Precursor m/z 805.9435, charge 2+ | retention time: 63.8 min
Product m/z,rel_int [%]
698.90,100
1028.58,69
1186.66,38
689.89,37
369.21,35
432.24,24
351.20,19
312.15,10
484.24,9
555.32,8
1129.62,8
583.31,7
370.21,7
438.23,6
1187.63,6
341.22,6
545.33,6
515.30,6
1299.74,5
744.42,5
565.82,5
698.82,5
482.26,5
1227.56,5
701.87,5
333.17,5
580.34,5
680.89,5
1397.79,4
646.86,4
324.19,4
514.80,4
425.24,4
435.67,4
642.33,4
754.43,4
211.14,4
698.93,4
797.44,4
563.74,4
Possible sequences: {"DVPLGTPLC(+57.02)IIVE(+57.02)K": 0.75}
Measured neutral mass: 1609.872 Da
Marked peaks:
211.14 int PL
312.15 b3+
333.17 y2+
369.21 int PLGT
425.24 b4+
432.24 y3+
482.26 b5+
514.80 y8++
545.33 y4+
555.32 a6+
583.31 b6+
689.89 y12-H2O++
698.90 y12++
797.44 parent-NH3++
1028.58 y8+
1129.62 y9+
1186.66 y10+
1299.74 y11+

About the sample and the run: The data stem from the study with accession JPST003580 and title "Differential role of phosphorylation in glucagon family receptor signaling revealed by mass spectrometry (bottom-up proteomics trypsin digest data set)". The sample derives from Homo sapiens. Experimental condition: strain: FreeStyle 293-F; material: cells; treatment: GIP (1-42); dose: 1 µM; time: 10 min. Cleaved with trypsin.